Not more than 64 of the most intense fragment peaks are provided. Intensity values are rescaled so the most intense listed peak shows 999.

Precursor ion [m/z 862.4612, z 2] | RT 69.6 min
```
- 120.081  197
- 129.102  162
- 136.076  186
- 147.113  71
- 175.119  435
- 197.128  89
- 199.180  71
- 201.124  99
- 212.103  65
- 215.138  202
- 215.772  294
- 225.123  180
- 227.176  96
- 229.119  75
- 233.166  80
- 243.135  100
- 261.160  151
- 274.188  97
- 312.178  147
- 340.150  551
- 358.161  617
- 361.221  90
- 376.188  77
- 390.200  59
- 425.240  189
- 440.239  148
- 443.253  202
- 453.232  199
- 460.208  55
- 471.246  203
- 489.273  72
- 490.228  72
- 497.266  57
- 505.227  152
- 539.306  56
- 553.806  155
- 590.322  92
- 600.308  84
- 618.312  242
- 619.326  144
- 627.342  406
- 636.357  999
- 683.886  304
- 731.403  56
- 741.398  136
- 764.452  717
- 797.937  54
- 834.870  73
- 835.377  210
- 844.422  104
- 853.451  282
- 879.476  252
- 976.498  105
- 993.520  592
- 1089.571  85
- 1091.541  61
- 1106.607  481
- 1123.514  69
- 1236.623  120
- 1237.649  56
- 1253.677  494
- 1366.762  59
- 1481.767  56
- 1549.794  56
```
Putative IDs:
1. ELDIFLNDKPVQHR (secure)
Mods: none
Formula: C77H122N22O23
Calculated monoisotopic mass: 1722.9053 Da
Error: +1.5 ppm
Share of listed intensity explained: 81%
Bond coverage: 13 of 13
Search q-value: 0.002
Precursor neutral mass: 1722.908 Da
Stretches of unproven order: none
Assigned peaks: 175.119 y1 | 312.178 y2 | 440.239 y3 | 539.306 y4 | 636.357 y5 | 764.452 y6 | 879.476 y7 | 993.520 y8 | 497.266 y8++ | 1106.607 y9 | 553.806 y9++ | 1253.677 y10 | 627.342 y10++ | 1366.762 y11 | 683.886 y11++ | 1481.767 y12 | 741.398 y12++ | 797.937 y13++ | 243.135 b2 | 358.161 b3 | 471.246 b4 | 618.312 b5 | 731.403 b6 | 1549.794 b13 | 619.326 y5-NH3 | 976.498 y8-NH3 | 1089.571 y9-NH3 | 225.123 b2-H2O | 340.150 b3-H2O | 453.232 b4-H2O | 600.308 b5-H2O | 215.138 a2 | 443.253 a4 | 590.322 a5 | 853.451 precursor-H2O++ | 197.128 int. PV | 201.124 int. LD-CO | 229.119 int. LD | 233.166 int. IF-CO | 261.160 int. IF | 376.188 int. DIF | 489.273 int. LDIF | 490.228 int. FLND | 120.081 imm(F)

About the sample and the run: Peptides were produced with trypsin as the protease. MS instrument: Q Exactive HF-X | fragmentation: HCD.